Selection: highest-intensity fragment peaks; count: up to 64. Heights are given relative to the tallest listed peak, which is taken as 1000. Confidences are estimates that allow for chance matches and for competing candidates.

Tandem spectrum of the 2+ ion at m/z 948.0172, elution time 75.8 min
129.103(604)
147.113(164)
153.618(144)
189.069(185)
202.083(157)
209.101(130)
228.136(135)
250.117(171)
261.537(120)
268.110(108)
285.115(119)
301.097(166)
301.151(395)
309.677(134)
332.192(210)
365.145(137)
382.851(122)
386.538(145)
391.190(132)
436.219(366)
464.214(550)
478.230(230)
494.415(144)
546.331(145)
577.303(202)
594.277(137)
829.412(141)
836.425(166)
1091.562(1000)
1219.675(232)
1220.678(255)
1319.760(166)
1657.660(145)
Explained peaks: 147.11: y1; 332.19: y3; 546.33: y5; 1091.56: y10; 1219.68: y11; 301.15: b3; 464.21: b4; 577.30: b5; 1220.68: b11; 129.10: y1-H2O; 436.22: a4; 202.08: internal-SN; 365.15: internal-SNY; 478.23: internal-SNYI
Leading candidate: VSNYIVKPFTAETLGQK
Conf.: confident
PTMs: none | Molecular formula: C87H139N21O26 | Precursor error: -0.1 ppm | Order not shown by the fragments: V1-N3, P8-A11, T13-L14, G15-Q16

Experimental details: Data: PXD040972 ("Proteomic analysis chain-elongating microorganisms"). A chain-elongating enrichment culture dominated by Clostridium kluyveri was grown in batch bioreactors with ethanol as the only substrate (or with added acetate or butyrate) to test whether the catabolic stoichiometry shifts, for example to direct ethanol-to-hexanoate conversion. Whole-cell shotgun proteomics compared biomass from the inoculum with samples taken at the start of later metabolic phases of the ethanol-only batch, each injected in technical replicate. Experimental condition: organism: Clostridium kluyveri-dominated enrichment culture; material: cell pellet; medium: mineral medium. Digestion of the proteins employed trypsin. The fragmentation method was HCD, and the measurements were made on Q Exactive.